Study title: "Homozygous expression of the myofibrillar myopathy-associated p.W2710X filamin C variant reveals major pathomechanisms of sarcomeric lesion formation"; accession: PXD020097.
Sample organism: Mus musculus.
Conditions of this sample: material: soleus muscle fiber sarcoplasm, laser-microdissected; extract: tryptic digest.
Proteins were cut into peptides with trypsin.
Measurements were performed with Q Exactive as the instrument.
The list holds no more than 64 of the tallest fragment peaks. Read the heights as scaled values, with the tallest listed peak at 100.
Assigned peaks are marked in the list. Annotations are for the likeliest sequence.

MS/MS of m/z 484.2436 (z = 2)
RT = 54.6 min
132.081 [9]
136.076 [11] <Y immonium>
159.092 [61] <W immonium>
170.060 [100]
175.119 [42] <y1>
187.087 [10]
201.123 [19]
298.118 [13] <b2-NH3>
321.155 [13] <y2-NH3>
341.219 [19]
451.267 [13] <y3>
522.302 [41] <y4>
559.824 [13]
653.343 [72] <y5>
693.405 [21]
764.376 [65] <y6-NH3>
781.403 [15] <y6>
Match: WQMALYR 99%
Formula: C45H66N12O10S
Calculated mass: 966.4746 Da
Intensity explained: 64%
Bond coverage: 5 of 6
Protein: Ryanodine receptor 1 (Ryr1, E9PZQ0)
Position in protein: 3572-3578
Taxon: Mus musculus
Observed mass: 966.473 Da